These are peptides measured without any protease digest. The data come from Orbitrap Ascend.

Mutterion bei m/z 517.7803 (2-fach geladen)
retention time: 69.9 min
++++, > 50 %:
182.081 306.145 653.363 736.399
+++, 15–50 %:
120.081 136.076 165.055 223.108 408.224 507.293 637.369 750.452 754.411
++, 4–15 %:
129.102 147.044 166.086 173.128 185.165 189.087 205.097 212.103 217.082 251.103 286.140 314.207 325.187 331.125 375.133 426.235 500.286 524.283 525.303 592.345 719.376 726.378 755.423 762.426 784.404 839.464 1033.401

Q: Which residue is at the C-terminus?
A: Tyrosine, Y.

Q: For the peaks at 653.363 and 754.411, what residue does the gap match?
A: Gap of 101.048 observed, consistent with residue mass 101.048 for threonine (T).

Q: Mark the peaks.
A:
182.081 y1
212.103 b2
325.187 b3
426.235 b4
525.303 b5
653.363 b6
754.411 b7
408.224 b4-H2O
507.293 b5-H2O
736.399 b7-H2O
314.207 internal ITV
136.076 imm(Y)

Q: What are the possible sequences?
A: NPITVQTVY
Estimated probability: 0.98
Could also be: nothing close
Further peaks fit a co-eluting peptide: GEVLISRVY, 2+, precursor 518.30. Ions: b3 286.140, y4 524.283, y5 637.369, y6 750.452